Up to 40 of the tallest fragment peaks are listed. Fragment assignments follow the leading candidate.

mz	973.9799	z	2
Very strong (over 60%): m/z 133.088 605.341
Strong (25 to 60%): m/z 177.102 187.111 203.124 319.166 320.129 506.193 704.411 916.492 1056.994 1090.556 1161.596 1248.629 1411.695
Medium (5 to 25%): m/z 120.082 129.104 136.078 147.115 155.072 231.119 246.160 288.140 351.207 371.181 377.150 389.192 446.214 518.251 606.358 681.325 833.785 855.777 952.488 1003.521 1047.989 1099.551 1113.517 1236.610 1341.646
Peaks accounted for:
immonium F 120.082
y1-H2O 129.104
immonium Y 136.078
y1 147.115
a2 203.124
b2 231.119
b3 288.140
b4-H2O 371.181
b4 389.192
b5-H2O 518.251
y5 605.341
y6 704.411
y8 916.492
y9 1003.521
y10 1090.556
y11 1161.596
y12 1248.629
y13 1411.695
Best candidate: MVGTFYSASSPDVPDFVK
Posterior probability: 99%
Mods: none
Elemental formula: C89H131N19O28S
Monoisotopic mass: 1945.9132 Da
Error: +16.5 ppm
Matched intensity: 52%
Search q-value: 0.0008
Precursor neutral mass: 1945.945 Da
Termini: one end was not made by the enzyme
Stretches of unproven order: M1-V2, P11-D12, P14-V17

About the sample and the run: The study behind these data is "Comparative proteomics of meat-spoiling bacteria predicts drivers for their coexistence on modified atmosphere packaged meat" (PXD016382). Conditions of this sample: material: bacterial cells; medium: meat simulation medium; time: exponential growth phase. The peptides come from proteins digested with trypsin. Fragmentation: HCD; instrument: Q Exactive HF-X.